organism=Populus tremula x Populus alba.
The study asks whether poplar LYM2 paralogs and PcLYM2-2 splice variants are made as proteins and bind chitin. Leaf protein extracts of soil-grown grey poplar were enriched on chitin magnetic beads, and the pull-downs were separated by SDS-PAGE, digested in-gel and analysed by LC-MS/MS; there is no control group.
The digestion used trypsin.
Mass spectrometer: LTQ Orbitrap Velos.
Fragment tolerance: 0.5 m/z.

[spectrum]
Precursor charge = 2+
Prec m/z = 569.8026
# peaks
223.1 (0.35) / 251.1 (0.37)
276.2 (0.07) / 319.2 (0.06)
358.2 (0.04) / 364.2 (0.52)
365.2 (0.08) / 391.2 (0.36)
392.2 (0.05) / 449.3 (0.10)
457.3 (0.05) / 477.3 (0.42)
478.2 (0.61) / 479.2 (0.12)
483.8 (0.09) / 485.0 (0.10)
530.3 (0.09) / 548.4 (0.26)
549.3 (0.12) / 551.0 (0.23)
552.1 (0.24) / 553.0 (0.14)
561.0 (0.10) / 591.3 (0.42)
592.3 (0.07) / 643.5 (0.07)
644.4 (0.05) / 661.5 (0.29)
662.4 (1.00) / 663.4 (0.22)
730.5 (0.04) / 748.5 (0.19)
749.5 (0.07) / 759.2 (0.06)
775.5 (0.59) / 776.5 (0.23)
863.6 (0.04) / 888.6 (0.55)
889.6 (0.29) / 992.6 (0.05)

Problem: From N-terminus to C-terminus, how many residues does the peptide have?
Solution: 10 amino acid residues.

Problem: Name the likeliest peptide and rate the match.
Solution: SYLIAISDEK, probability 0.99

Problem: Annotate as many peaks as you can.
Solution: 223.1 a2+, 251.1 b2+, 276.2 y2+, 364.2 b3+, 365.2 b3+ M+1, 391.2 y3+, 392.2 y3+ M+1, 449.3 a4+, 477.3 b4+, 478.2 y4+, 479.2 y4+ M+1, 530.3 b5-H2O+, 548.4 b5+, 549.3 b5+ M+1, 561.0 parent-H2O++, 591.3 y5+, 592.3 y5+ M+1, 643.5 b6-H2O+, 661.5 b6+, 662.4 y6+, 663.4 y6+ M+1, 730.5 b7-H2O+, 748.5 b7+, 749.5 b7+ M+1, 775.5 y7+, 776.5 y7+ M+1, 863.6 b8+, 888.6 y8+, 889.6 y8+ M+1, 992.6 b9+

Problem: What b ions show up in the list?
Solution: b2, b3, b4, b5, b6, b7, b8 and b9.